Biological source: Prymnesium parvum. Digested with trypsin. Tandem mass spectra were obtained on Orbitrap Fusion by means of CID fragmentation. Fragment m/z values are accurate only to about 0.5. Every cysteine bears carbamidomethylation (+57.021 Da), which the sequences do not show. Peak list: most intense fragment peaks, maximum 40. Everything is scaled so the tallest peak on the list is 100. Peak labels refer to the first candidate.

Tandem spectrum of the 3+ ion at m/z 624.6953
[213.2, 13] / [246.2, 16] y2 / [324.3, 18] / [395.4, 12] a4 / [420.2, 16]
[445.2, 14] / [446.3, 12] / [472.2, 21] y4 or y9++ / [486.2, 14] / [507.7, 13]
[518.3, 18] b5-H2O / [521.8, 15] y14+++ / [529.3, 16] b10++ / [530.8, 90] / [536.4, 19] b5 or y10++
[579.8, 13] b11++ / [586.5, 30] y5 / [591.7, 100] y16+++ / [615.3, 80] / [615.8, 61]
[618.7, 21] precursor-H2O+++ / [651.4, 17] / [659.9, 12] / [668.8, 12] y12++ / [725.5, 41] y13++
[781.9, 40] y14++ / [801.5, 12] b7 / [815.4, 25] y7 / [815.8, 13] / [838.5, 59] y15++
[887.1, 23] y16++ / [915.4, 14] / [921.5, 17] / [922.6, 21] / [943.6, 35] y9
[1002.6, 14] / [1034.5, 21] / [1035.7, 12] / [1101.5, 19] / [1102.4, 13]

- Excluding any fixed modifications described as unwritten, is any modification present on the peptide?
  The answer is no.

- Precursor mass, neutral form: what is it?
  Computed: 1871.064 Da. Method: (m/z − 1.00728) × 3.

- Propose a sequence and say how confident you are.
  VPLLLQHQGATQNLLAR, 0.99